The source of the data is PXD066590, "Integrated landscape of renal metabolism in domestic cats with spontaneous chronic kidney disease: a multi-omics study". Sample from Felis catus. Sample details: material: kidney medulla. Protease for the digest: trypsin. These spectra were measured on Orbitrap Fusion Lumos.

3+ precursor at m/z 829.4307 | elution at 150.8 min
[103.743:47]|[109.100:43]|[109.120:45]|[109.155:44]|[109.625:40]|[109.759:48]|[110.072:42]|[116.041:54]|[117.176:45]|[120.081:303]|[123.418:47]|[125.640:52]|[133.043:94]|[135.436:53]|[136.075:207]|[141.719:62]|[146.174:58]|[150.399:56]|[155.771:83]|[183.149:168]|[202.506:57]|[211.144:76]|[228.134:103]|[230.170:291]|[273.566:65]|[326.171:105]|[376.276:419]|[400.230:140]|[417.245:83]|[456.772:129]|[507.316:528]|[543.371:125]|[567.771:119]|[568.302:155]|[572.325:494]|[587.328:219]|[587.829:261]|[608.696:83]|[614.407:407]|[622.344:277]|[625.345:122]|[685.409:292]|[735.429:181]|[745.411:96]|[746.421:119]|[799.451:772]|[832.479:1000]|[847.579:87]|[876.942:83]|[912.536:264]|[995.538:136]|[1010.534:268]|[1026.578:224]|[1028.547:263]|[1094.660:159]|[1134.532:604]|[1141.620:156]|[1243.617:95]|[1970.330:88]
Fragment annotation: {"376.28": "y1 +K(+229.16)", "507.32": "y2 +M", "622.34": "y3 +D", "735.43": "y4 +L", "832.48": "y5 +P", "995.54": "y6 +Y", "572.33": "b3 +(+229.16)-DLN", "685.41": "b4 +I", "799.45": "b5 +N", "912.54": "b6 +I", "1026.58": "b7 +N", "183.15": "internal PL-CO", "211.14": "internal PL", "228.13": "internal LN", "326.17": "internal PLD", "120.08": "Imm-F", "133.04": "Imm-C(cam)", "136.08": "Imm-Y", "230.17": "intact tag"}
Plausible peptides:
1. (+229.16)-DLNININFAC(+57.02)SYPLDMK(+229.16) (confidence 0.99)
Modified residues: a TMT 6/10/11-plex tag on the N-terminus, carbamidomethylation on C10 and a TMT 6/10/11-plex tag on K17 | Molecular formula: C105[13C]8H178N24[15N]2O32S2 | Theoretical neutral mass: 2485.2751 Da | Explained intensity: 55% | Source protein: Uromodulin (UMOD, A0ABI7Z939) | Protein positions: 417-433 | Measured neutral mass: 2485.270 Da